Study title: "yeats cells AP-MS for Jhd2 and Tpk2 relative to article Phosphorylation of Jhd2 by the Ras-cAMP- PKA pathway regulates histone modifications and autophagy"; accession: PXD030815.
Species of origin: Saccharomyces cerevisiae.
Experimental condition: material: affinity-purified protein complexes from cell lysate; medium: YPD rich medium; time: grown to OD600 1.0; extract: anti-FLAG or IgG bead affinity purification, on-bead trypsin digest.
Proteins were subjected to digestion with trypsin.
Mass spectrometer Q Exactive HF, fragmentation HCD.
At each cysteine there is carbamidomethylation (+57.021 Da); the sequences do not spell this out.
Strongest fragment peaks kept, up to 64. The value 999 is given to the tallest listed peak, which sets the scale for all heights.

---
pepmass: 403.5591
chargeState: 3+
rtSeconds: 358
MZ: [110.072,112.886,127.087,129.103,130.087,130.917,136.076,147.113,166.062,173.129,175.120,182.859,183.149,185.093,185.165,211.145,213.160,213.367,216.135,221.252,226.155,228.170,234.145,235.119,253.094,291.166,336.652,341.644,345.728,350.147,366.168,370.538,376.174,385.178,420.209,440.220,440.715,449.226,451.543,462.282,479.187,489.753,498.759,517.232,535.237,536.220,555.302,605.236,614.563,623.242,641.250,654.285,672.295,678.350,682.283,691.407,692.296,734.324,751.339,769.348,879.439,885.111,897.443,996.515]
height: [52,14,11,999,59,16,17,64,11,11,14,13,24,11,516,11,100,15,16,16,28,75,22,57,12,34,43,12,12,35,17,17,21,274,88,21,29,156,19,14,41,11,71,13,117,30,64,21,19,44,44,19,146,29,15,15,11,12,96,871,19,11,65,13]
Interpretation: VIVKPHDEGSK
Estimated confidence: 0.99
Other possibilities: nothing close
Neutral mass: 1207.655 Da
Specificity: one end was not made by the enzyme
Matched peaks:
| m/z | ion |
|---|---|
| 110.072 | immonium H |
| 129.103 | y1-H2O |
| 130.087 | y1-NH3 |
| 147.113 | y1 |
| 185.165 | a2 |
| 213.160 | b2 |
| 216.135 | y2-H2O |
| 226.155 | internal KP |
| 228.170 | internal VK |
| 234.145 | y2 |
| 235.119 | internal PH |
| 253.094 | internal HD |
| 291.166 | y3 |
| 336.652 | y6²⁺ |
| 350.147 | internal PHD |
| 370.538 | y10³⁺ |
| 376.174 | y7-H2O²⁺ |
| 385.178 | y7²⁺ |
| 420.209 | y4 |
| 440.220 | y8-H2O²⁺ |
| 440.715 | y8-NH3²⁺ |
| 449.226 | y8²⁺ |
| 462.282 | internal VKPH |
| 479.187 | internal PHDE |
| 489.753 | y9-H2O²⁺ |
| 498.759 | y9²⁺ |
| 535.237 | y5 |
| 555.302 | y10²⁺ |
| 623.242 | internal PHDEGS |
| 654.285 | y6-H2O |
| 672.295 | y6 |
| 751.339 | y7-H2O |
| 769.348 | y7 |
| 879.439 | y8-H2O |
| 897.443 | y8 |
| 996.515 | y9 |